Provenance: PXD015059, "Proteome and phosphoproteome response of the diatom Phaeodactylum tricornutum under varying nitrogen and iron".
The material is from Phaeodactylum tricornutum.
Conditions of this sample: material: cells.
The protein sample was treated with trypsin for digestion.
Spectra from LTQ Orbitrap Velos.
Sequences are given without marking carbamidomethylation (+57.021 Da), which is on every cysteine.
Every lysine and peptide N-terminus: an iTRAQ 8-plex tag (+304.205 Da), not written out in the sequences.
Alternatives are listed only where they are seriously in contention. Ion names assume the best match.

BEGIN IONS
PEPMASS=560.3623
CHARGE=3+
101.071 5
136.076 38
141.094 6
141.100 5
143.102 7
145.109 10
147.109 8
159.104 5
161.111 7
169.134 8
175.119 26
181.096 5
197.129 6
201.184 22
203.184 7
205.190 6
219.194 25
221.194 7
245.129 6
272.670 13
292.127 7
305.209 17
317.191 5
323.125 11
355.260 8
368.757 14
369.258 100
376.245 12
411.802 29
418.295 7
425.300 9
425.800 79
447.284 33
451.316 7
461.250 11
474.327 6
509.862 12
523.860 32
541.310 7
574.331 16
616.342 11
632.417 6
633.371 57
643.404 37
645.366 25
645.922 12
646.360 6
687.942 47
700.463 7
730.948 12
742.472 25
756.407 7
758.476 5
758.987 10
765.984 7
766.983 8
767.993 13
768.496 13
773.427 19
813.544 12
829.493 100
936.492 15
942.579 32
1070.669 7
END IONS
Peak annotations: y1 (175.119), y5 (633.371), y5++ (317.191), y7 (829.493), y8 (942.579), b1++ (369.258), b2++ (425.800), b3++ (474.327), b4++ (523.860), b6++ (645.922), y5-NH3 (616.342), int(PV-CO) (169.134), int(PV) (197.129), int(PF) (245.129)
Interpretation: KLPVPFITR (0.99)
Explained intensity: 42% | Protein: Phosphoinositide phospholipase C (PTTT1_LOCUS14439, A0A8J9X538) | Residues: 115-123 | Precursor neutral mass: 1678.065 Da | Stretches of unproven order: P5-F6, I7-T8